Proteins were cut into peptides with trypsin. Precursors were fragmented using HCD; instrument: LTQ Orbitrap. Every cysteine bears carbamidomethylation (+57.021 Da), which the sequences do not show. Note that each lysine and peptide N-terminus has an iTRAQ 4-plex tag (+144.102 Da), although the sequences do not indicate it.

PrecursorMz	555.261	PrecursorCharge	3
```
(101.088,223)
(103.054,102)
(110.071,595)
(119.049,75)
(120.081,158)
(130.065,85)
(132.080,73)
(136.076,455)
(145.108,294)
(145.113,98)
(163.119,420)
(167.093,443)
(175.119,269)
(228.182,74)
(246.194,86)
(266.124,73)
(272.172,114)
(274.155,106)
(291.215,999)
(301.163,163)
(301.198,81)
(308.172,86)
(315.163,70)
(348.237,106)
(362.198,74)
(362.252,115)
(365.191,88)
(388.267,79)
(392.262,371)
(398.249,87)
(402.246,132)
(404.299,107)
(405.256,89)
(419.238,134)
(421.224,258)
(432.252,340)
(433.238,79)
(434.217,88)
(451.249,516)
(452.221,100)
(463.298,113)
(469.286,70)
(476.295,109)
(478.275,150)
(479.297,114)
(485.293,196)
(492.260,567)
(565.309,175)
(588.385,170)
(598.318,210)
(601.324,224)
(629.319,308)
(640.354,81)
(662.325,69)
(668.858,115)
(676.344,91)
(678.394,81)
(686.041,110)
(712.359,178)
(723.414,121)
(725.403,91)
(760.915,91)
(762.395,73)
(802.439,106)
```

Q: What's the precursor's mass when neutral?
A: A neutral mass of 1662.761 Da follows from (m/z − 1.00728) × 3.

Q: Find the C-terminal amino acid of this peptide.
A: Lysine (K)

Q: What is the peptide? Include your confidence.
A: EFAHYCNFCK [99%]

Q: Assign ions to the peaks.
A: 110.071 is Imm-H, 120.081 is Imm-F, 136.076 is Imm-Y, 274.155 is b1+, 291.215 is y1+, 315.163 is b4++, 421.224 is b2+, 433.238 is y2-H2O+, 434.217 is y2-NH3+, 451.249 is y2+, 492.260 is b3+, 598.318 is y3+, 601.324 is a4+, 629.319 is b4+, 712.359 is y4+

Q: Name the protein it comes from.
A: Four and a half LIM domains protein 5 (FHL5, Q5TD97), residues 158 to 167.

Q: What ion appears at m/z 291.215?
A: The peak at m/z 291.215 is assigned to y1+, which represents the last residue (K), charge 1+.

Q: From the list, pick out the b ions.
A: b1, b2, b3 and b4.